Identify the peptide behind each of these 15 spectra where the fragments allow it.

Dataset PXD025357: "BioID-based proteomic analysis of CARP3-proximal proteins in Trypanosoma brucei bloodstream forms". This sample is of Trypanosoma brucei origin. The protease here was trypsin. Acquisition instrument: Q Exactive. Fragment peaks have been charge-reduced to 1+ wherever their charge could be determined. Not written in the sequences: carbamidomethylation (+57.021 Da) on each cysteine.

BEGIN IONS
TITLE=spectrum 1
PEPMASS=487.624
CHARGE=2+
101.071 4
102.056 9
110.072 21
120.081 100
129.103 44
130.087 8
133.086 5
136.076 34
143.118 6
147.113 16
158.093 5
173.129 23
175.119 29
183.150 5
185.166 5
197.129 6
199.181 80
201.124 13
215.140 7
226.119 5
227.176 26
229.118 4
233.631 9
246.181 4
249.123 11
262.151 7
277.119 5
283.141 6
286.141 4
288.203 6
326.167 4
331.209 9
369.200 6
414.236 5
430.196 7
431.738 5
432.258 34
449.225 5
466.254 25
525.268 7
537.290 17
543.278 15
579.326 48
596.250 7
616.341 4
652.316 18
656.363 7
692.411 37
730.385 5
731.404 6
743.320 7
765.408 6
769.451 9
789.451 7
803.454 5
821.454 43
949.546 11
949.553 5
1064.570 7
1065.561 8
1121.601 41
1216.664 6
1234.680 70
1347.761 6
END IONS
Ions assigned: no ion series assigned
Possible identities: no reliable match

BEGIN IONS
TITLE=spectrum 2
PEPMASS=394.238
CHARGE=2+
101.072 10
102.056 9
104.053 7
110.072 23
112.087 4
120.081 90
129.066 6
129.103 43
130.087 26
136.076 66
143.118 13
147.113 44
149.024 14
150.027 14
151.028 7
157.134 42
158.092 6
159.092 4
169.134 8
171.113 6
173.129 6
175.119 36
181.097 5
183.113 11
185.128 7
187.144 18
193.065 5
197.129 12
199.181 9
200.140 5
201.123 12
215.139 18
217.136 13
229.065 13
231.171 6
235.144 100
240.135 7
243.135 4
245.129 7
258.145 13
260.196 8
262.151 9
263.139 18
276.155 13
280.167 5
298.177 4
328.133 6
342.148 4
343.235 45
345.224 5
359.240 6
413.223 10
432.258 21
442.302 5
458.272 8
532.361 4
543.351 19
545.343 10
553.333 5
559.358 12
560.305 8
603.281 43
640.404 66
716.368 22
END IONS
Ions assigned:
147.113  y1 +K
343.235  y3 +PV
442.302  y4 +V
543.351  y5 +T
640.404  y6 +P
245.129  b2 +FP
129.103  y1-H2O
130.087  y1-NH3
217.136  a2
280.167  int PTV-H2O
298.177  int PTV
120.081  immonium F
Possible identities:
- FPTVPVK, probable
Cleavages seen: 5 of 6
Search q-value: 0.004
Protein: Phosphoglycerate kinase (Tb11.22.0003, Q386S1)
Residues: 169-175

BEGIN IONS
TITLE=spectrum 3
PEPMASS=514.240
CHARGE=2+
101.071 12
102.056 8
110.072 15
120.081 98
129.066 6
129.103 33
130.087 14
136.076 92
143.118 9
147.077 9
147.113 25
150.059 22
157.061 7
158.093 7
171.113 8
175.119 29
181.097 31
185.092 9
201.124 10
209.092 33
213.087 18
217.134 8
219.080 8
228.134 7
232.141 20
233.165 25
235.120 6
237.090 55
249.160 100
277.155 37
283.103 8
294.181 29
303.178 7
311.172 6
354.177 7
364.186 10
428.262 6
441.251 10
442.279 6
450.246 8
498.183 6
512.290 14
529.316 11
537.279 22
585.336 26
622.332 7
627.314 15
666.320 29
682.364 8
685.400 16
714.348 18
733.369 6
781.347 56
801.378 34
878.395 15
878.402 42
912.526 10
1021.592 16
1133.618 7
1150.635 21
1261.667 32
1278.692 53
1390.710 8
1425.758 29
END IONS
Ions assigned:
147.113  y1 +K
294.181  y2 +F
441.251  y3 +F
512.290  y4 +A
627.314  y5 +D
714.348  y6 +S
801.378  y7 +S
129.103  y1-H2O
130.087  y1-NH3
277.155  y2-NH3
209.092  b2-H2O
498.183  b5-H2O
102.056  a1
120.081  immonium F
Possible identities:
- EPSSDAFFK, secure
Cleavages seen: 7 of 8
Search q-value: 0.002
Protein: Thimet oligopeptidase A, putative (Tb07.8P12.250, Q57U35)
Residues: 673-681

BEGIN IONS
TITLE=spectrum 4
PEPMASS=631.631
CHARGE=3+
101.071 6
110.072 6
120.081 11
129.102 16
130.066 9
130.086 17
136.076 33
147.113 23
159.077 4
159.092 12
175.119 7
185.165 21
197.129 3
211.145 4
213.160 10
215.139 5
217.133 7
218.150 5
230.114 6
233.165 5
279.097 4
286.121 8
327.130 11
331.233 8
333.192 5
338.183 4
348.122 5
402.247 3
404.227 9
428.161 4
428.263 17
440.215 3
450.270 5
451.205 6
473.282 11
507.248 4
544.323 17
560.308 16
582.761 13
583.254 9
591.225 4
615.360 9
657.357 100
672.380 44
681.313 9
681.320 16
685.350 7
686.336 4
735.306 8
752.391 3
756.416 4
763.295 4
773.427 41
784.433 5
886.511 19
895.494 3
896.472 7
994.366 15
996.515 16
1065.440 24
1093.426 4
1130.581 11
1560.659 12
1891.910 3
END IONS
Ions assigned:
175.119  y1 +R
773.427  y6
886.511  y7 +L
1130.581  y9 +DE
681.313  b11^2+
101.071  immonium Q
Possible identities:
- AVM[+15.9949]CERDELQLEVER, outside chance

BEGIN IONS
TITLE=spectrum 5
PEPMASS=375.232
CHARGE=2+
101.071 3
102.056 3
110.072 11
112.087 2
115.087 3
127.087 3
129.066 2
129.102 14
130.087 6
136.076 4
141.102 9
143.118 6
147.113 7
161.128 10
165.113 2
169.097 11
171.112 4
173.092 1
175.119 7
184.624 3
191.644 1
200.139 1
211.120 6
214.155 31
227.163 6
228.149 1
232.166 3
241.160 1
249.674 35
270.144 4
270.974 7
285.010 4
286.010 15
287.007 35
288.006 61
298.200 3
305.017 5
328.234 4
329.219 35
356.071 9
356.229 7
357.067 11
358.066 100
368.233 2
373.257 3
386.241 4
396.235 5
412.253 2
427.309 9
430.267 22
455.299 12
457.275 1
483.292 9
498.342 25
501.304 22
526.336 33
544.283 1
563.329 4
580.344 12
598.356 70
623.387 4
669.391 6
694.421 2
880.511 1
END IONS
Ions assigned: no ion series assigned
Possible identities: no reliable match

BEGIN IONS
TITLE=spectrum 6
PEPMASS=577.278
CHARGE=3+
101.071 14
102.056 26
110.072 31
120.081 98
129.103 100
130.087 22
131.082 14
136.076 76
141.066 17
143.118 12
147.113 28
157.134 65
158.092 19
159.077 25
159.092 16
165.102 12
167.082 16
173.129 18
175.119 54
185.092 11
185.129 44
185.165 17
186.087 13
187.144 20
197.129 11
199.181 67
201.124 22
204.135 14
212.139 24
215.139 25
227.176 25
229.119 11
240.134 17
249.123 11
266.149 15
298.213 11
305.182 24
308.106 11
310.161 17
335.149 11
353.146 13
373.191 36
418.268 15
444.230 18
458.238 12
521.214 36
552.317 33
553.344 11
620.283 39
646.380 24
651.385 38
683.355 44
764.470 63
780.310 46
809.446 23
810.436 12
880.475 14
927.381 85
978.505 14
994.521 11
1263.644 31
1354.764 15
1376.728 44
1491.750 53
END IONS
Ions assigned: no ion series assigned
Possible identities: unidentified

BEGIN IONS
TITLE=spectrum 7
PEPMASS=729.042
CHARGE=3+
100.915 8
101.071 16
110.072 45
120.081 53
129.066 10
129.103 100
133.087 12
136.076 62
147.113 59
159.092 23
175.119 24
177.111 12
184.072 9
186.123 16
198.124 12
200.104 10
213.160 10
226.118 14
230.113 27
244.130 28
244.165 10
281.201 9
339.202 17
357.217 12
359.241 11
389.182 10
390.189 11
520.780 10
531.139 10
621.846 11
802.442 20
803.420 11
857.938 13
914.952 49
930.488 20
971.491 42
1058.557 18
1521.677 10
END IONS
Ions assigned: no ion series assigned
Possible identities: none found

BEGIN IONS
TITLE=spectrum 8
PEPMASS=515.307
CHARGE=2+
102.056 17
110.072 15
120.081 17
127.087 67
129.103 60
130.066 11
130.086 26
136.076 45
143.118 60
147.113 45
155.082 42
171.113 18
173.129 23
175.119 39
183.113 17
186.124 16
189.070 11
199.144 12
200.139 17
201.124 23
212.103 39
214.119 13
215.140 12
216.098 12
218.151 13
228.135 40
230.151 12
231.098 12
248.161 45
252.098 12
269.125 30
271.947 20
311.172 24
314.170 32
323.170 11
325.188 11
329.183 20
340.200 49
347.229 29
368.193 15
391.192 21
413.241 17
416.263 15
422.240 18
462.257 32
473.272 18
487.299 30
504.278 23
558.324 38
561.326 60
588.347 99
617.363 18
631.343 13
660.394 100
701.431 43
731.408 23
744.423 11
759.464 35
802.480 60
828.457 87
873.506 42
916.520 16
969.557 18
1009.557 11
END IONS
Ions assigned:
175.119  y1 +R
416.263  y4 +AAV
487.299  y5 +A
588.347  y6 +T
701.431  y7 +L
802.480  y8 +T
916.520  y9 +N
228.135  b2 +LN
329.183  b3 +T
311.172  b3-H2O
200.139  a2
214.119  int AAA
Possible identities:
- LNTLTAAAVR, secure
Cleavages seen: 7 of 9
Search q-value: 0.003
Protein: Leucine-rich repeat protein (LRRP) (Tb07.27M11.750, Q57WQ7)
Residues: 271-280

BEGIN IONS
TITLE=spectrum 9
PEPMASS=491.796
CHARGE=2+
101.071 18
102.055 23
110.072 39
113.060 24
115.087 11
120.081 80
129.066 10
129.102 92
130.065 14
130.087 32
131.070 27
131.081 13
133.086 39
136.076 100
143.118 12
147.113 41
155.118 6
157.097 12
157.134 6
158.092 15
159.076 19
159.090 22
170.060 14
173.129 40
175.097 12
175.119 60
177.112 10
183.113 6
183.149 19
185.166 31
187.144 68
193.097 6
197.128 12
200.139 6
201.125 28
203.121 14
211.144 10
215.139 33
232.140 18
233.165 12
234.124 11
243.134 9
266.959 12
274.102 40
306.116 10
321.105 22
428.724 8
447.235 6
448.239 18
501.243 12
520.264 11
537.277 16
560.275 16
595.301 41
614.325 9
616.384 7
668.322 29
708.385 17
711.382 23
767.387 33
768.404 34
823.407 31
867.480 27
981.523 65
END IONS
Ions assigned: no ion series assigned
Possible identities: unassigned

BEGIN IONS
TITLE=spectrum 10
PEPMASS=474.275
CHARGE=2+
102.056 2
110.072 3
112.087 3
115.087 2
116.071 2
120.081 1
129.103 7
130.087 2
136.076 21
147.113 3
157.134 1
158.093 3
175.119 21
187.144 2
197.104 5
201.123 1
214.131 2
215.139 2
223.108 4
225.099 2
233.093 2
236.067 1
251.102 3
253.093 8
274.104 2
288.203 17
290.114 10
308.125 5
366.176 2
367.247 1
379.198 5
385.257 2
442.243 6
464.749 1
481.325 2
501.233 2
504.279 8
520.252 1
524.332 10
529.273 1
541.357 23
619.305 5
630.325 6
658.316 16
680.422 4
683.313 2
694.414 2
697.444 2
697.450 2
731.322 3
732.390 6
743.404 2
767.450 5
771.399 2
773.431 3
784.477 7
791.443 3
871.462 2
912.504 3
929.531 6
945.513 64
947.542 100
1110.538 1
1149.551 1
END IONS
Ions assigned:
175.119  y1 +R
541.357  y4 +PIR
697.444  y6 +GV
784.477  y7 +S
251.102  b2 +YS
308.125  b3 +G
773.431  b7
158.093  y1-NH3
524.332  y4-NH3
680.422  y6-NH3
767.450  y7-NH3
233.093  b2-H2O
290.114  b3-H2O
223.108  a2
947.542  p
367.247  int PIR
112.087  immonium R-NH3
136.076  immonium Y
Possible identities:
- YSGVPIRR, favoured

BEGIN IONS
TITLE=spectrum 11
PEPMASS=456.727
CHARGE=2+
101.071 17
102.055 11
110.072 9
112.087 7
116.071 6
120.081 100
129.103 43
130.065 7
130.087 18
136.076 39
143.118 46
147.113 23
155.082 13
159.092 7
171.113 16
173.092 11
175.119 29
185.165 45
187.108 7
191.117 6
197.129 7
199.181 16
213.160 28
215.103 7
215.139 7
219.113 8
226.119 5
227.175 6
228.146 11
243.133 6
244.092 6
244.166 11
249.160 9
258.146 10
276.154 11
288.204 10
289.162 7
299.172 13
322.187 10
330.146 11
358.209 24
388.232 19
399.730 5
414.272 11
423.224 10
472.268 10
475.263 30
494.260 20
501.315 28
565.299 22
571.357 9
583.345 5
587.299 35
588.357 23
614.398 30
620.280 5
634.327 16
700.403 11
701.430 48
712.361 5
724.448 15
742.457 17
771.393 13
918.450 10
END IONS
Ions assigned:
147.113  y1 +K
276.154  y2 +E
423.224  y3 +F
494.260  y4 +A
565.299  y5 +A
712.361  y6 +F
129.103  y1-H2O
130.087  y1-NH3
258.146  y2-H2O
330.146  b3-H2O
102.055  a1
173.092  a2
120.081  immonium F
Possible identities:
- EAFAAFEK, secure
Cleavages seen: 6 of 7
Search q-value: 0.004
Protein: MIF4G domain-containing protein (Tb08.29H22.940, Q57VY5)
Residues: 740-747

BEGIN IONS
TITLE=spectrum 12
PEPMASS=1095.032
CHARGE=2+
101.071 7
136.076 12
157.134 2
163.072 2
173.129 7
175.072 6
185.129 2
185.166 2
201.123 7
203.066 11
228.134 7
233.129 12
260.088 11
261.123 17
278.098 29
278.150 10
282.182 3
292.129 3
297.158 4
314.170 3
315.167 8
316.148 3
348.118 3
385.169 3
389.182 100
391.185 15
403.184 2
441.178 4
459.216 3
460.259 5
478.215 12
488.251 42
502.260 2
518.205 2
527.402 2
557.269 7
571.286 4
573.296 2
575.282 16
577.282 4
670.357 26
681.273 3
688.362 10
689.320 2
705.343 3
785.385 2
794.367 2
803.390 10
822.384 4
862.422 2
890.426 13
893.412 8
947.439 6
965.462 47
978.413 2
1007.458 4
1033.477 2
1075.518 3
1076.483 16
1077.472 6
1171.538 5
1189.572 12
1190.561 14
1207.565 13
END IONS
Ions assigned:
575.282  y5
688.362  y6 +I
201.123  b2 +LS
316.148  b3 +D
1207.565  b11
557.269  y5-H2O
670.357  y6-H2O
173.129  a2
Possible identities:
- LSDPVTISCFSFFINAENK, uncertain

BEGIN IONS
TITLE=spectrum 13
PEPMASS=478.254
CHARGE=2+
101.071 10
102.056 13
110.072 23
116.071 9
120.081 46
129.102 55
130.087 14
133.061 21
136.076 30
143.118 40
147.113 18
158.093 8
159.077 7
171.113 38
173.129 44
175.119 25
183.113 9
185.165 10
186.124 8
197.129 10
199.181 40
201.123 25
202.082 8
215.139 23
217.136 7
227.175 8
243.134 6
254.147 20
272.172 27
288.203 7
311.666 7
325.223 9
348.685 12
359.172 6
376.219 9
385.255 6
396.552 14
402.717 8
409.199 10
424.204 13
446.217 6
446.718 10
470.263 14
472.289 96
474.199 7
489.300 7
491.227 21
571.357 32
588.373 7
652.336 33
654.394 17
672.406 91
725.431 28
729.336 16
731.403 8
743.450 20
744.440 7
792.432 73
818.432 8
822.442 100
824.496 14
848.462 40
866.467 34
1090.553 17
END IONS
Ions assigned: no ion series assigned
Possible identities: no peptide assigned

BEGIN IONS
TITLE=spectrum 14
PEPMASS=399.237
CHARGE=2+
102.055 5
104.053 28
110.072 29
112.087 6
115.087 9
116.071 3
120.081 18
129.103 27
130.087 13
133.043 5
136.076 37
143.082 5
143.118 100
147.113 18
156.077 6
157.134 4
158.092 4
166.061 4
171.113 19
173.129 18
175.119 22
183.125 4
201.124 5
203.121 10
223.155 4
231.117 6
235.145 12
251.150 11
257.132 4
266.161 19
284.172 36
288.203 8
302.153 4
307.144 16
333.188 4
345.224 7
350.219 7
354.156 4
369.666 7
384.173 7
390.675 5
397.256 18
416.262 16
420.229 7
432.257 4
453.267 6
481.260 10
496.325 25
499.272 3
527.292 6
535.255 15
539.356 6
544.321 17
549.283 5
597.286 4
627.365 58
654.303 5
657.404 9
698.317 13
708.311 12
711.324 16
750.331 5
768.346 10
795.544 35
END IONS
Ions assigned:
147.113  y1 +K
284.172  y2 +H
397.256  y3 +I
496.325  y4 +V
627.365  y5 +M
171.113  b2 +GL
302.153  b3 +M
129.103  y1-H2O
130.087  y1-NH3
266.161  y2-H2O
143.118  a2
203.121  int MV-CO
223.155  int IH-CO
231.117  int MV
251.150  int IH
350.219  int VIH
481.260  int MVIH
104.053  immonium M
110.072  immonium H
Possible identities:
- GLMVIHK, probable
Cleavages seen: 5 of 6
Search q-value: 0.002
Protein: CAAX prenyl protease (Tb09.211.0680, Q38E89)
Residues: 384-390

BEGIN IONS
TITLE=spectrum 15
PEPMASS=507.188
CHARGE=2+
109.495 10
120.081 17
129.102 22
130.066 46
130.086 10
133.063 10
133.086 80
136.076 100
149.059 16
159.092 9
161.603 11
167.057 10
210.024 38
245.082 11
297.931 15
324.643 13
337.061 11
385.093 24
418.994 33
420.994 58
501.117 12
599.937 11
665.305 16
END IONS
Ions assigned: no ion series assigned
Possible identities: no peptide assigned